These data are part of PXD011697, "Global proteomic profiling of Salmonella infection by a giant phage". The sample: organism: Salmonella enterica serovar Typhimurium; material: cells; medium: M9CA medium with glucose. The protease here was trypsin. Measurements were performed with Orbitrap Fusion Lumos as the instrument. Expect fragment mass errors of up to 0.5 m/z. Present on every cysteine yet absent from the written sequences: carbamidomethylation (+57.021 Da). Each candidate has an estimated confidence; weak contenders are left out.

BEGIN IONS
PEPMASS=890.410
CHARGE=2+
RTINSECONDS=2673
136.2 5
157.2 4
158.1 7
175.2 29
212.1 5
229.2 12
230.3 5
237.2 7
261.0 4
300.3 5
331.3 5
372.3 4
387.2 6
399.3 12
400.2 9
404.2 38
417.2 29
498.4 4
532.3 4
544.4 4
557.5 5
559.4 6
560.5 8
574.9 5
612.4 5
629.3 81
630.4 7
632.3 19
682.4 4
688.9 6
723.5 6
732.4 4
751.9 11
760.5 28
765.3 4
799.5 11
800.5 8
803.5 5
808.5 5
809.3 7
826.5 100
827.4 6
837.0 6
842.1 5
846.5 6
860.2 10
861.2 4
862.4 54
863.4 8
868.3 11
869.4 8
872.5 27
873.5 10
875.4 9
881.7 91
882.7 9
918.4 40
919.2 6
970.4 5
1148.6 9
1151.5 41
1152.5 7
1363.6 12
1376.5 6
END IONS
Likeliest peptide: YPRPDSSDTEVESAAR (99%)
Calculated monoisotopic mass: 1778.8071 Da | Intensity explained: 59% | Cleavages seen: 7 of 15 | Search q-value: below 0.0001 | Measured neutral mass: 1778.805 Da
Interpreted peaks: 157.2 = y1-H2O, 158.1 = y1-NH3, 175.2 = y1, 261.0 = b2, 387.2 = y4-NH3, 399.3 = b3-H2O, 404.2 = y4, 417.2 = b3, 612.4 = b5-NH3, 629.3 = b5, 630.4 = b5 isotope, 632.3 = y6, 682.4 = y13++, 760.5 = y14++, 862.4 = y8, 863.4 = y8 isotope, 881.7 = parent-H2O++, 918.4 = b8, 919.2 = b8 isotope, 1148.6 = b10, 1151.5 = y11, 1152.5 = y11 isotope, 1363.6 = y13, 1376.5 = b12